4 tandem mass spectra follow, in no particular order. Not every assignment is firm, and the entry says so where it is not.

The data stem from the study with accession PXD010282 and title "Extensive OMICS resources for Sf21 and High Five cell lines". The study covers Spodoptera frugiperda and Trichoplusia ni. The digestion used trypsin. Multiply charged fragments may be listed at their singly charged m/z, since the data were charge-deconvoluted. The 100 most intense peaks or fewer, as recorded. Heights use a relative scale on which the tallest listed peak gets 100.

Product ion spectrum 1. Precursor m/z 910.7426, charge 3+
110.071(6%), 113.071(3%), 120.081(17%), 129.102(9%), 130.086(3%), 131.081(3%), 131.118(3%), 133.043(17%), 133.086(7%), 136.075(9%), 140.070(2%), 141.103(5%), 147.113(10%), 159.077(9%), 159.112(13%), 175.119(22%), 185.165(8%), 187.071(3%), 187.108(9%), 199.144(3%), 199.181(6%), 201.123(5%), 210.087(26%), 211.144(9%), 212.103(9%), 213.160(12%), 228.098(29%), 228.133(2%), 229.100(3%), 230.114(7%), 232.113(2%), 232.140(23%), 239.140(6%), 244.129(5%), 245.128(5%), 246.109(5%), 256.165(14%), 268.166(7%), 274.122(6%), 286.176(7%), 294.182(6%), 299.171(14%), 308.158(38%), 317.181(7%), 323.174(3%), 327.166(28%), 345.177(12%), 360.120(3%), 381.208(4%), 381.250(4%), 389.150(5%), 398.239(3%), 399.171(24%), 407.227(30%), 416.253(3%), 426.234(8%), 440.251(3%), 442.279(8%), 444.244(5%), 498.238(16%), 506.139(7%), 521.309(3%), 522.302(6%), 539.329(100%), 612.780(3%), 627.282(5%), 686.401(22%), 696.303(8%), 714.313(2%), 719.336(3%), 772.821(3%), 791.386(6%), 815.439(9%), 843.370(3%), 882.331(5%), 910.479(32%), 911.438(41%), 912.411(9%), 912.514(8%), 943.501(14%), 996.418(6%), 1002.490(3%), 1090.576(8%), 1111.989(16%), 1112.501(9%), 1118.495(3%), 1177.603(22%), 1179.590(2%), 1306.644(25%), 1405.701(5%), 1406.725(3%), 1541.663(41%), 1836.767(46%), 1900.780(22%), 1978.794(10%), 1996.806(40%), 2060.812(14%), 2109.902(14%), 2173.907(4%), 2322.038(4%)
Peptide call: GTSVVLIC[+57.0215]PMDGM[+15.9949]EAIPNPFITQEG and a calcium ion in place of two protons (+37.947 Da), position not fixed by the fragments [0.25]; GTSVVLIC[+57.0215]PM[+15.9949]DGMEAIPNPFITQEG, carrying a calcium ion in place of two protons (+37.947 Da) at an undetermined site [0.15]
Too few site-determining ions to place the modification firmly.
Identified fragments (first sequence): 120.081 = imm F | 131.081 = a(2) | 133.043 = imm C(cam) | 159.077 = b(2) | 187.071 = y(2)-H2O | 228.098 = b(3)-H2O | 229.100 = b(3)-H2O M+1 | 246.109 = b(3) | 268.166 = int SVV-H2O | 286.176 = int SVV | 317.181 = a(4) | 327.166 = b(4)-H2O | 345.177 = b(4) | 416.253 = a(5) | 426.234 = b(5)-H2O | 444.244 = b(5) | 1002.490 = y(9) | 1900.780 = y(17) | 1996.806 = y(18)-CH4SO | 2060.812 = y(18) | 2109.902 = y(19)-CH4SO | 2173.907 = y(19) | 2322.038 = y(21)-CH4SO

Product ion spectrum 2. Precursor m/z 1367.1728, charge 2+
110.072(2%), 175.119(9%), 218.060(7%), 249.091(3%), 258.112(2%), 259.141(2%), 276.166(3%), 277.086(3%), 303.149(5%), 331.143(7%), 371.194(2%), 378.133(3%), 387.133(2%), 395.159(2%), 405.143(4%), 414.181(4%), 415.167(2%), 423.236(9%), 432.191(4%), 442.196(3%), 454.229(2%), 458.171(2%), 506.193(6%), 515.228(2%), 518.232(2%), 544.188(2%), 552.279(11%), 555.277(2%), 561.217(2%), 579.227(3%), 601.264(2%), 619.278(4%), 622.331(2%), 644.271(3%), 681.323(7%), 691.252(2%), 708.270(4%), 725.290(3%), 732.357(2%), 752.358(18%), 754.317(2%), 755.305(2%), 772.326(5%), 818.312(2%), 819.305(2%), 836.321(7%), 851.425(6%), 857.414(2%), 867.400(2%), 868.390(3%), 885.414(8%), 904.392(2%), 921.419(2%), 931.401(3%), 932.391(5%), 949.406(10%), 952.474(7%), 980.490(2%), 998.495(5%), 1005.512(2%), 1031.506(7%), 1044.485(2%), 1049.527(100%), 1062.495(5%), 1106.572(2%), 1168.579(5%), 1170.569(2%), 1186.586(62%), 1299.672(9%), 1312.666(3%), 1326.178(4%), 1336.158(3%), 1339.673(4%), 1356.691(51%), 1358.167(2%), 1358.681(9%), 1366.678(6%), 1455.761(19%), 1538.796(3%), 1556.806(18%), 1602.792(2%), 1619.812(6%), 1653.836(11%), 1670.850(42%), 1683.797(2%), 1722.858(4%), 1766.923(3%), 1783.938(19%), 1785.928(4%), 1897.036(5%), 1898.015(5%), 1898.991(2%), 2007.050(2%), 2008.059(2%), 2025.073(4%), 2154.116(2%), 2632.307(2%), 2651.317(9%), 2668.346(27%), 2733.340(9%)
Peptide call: C[+57.0215]GITM[+15.9949]EQLINTVGIHPTVAEEFTR selected as M+1 [0.99]
Identified fragments: 110.072 = imm H | 175.119 = y(1) | 218.060 = b(2) | 249.091 = int TM[+15.9949] | 259.141 = y(2)-NH3 | 276.166 = y(2) | 277.086 = int M[+15.9949]E | 303.149 = a(3) | 331.143 = b(3) | 371.194 = int EQL | 378.133 = int TM[+15.9949]E | 387.133 = int M[+15.9949]EQ-H2O | 405.143 = int M[+15.9949]EQ | 414.181 = b(4)-H2O | 423.236 = y(3) | 432.191 = b(4) | 506.193 = int TM[+15.9949]EQ | 515.228 = b(5)-CH4SO | 518.232 = int M[+15.9949]EQL | 552.279 = y(4) | 561.217 = b(5)-H2O | 579.227 = b(5) | 644.271 = b(6)-CH4SO | 681.323 = y(5) | 708.270 = b(6) | 752.358 = y(6) | 772.326 = b(7)-CH4SO | 818.312 = b(7)-H2O | 819.305 = b(7)-NH3 | 836.321 = b(7) | 851.425 = y(7) | 885.414 = b(8)-CH4SO | 921.419 = a(8) | 931.401 = b(8)-H2O | 932.391 = b(8)-NH3 | 949.406 = b(8) | 952.474 = y(8) | 998.495 = b(9)-CH4SO | 1031.506 = y(9)-H2O | 1044.485 = b(9)-H2O | 1049.527 = y(9) | 1062.495 = b(9) | 1168.579 = y(10)-H2O | 1186.586 = y(10) | 1299.672 = y(11) | 1312.666 = b(12)-CH4SO | 1339.673 = y(12)-NH3 | 1356.691 = y(12) | 1358.167 = prec-NH3++ | 1366.678 = prec++ | 1455.761 = y(13) | 1538.796 = y(14)-H2O | 1556.806 = y(14) | 1619.812 = b(15)-CH4SO | 1653.836 = y(15)-NH3 | 1670.850 = y(15) | 1766.923 = y(16)-NH3 | 1783.938 = y(16) | 1897.036 = y(17) | 2007.050 = y(18)-H2O | 2008.059 = y(18)-H2O M+1 | 2025.073 = y(18) | 2154.116 = y(19)

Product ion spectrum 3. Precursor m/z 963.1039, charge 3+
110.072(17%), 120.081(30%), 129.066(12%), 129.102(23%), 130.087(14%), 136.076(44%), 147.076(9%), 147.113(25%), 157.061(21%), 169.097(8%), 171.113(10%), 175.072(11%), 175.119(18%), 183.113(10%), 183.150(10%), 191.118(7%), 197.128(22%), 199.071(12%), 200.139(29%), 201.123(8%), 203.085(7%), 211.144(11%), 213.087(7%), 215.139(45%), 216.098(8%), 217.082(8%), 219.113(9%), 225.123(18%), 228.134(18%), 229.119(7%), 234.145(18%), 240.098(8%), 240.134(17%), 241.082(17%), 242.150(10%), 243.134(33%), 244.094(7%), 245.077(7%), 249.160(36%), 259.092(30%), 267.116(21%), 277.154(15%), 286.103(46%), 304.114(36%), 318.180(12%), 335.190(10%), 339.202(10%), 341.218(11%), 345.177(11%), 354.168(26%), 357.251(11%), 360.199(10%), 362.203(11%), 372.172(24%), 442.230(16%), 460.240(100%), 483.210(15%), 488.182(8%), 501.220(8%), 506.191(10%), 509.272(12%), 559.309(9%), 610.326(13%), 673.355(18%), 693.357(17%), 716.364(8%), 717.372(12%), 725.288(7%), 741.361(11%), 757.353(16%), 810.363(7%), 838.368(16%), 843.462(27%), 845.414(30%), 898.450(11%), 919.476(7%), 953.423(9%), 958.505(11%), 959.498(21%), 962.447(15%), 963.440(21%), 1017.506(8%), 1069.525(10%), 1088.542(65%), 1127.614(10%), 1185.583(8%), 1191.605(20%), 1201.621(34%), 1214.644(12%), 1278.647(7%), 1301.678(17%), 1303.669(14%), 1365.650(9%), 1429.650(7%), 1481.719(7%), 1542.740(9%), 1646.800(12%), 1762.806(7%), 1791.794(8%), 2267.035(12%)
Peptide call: SSEMALSGDEQHAIDESDLIM[+15.9949]TFQSK selected as M+2 [0.99]
Identified fragments: 110.072 = imm H | 120.081 = imm F | 129.102 = y(1)-H2O | 130.087 = y(1)-NH3 | 147.076 = a(2) | 147.113 = y(1) | 157.061 = b(2)-H2O | 175.072 = b(2) | 234.145 = y(2) | 286.103 = b(3)-H2O | 304.114 = b(3) | 345.177 = y(3)-NH3 | 362.203 = y(3) | 488.182 = b(5)-H2O | 506.191 = b(5) | 509.272 = y(4) | 610.326 = y(5) | 693.357 = y(6)-CH4SO | 757.353 = y(6) | 1185.583 = y(10) | 1365.650 = y(12)-CH4SO | 1429.650 = y(12) | 1542.740 = y(13)

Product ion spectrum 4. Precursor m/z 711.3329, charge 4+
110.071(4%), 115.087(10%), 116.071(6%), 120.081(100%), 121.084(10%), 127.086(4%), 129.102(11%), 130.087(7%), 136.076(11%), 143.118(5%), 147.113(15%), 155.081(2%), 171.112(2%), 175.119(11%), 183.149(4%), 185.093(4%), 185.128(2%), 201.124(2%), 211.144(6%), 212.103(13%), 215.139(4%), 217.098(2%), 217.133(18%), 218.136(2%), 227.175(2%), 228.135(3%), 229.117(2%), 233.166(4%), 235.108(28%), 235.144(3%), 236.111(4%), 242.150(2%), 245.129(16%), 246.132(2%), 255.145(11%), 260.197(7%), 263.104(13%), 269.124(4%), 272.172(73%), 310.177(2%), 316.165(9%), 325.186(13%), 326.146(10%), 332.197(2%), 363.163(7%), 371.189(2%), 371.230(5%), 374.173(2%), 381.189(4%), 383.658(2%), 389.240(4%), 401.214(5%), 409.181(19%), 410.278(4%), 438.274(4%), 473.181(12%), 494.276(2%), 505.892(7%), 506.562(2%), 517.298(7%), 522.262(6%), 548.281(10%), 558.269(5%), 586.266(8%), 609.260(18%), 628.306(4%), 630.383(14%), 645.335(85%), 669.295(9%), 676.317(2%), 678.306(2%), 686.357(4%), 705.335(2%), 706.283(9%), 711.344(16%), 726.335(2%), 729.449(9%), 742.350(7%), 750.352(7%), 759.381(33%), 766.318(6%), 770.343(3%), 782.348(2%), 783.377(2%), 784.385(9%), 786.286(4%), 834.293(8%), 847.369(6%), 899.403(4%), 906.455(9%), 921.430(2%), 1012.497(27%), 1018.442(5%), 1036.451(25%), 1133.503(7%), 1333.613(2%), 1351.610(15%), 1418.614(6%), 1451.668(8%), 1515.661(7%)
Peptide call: LPNIGSSDLDPFAPGGGGM[+15.9949]LFNPFEPR + an aluminium ion in place of three protons (+23.958 Da) (site open) [0.85]; LPNIGSSDLDPFAP[+15.9949]GGGGMLFNPFEPR + an aluminium ion in place of three protons (+23.958 Da) (site open) [0.05]
Too few site-determining ions to place the modification firmly.
Identified fragments (first sequence): 120.081 = imm F | 121.084 = imm F M+1 | 127.086 = int PG-CO | 143.118 = int IG-CO | 155.081 = int PG | 171.112 = int IG | 175.119 = y(1) | 183.149 = a(2) | 201.124 = int LD-CO | 211.144 = b(2) | 212.103 = int PN | 217.133 = int PF-CO | 218.136 = int PF-CO M+1 | 228.135 = int NI | 229.117 = int LD | 245.129 = int PF | 246.132 = int PF M+1 | 255.145 = y(2)-NH3 | 269.124 = int PGGG | 272.172 = y(2) | 316.165 = int PFA | 325.186 = b(3) | 326.146 = int PGGGG | 371.189 = y(6)-H2O++ | 374.173 = int PFE | 401.214 = y(3) | 410.278 = a(4) | 438.274 = b(4) | 473.181 = int PGGGGM[+15.9949] | 548.281 = y(4) | 628.306 = y(5)-NH3 | 645.335 = y(5) | 742.350 = y(6)-NH3 | 759.381 = y(6) | 906.455 = y(7) | 921.430 = b(9) | 1018.442 = b(10)-H2O | 1036.451 = b(10) | 1133.503 = b(11) | 1333.613 = b(13)-H2O | 1351.610 = b(13)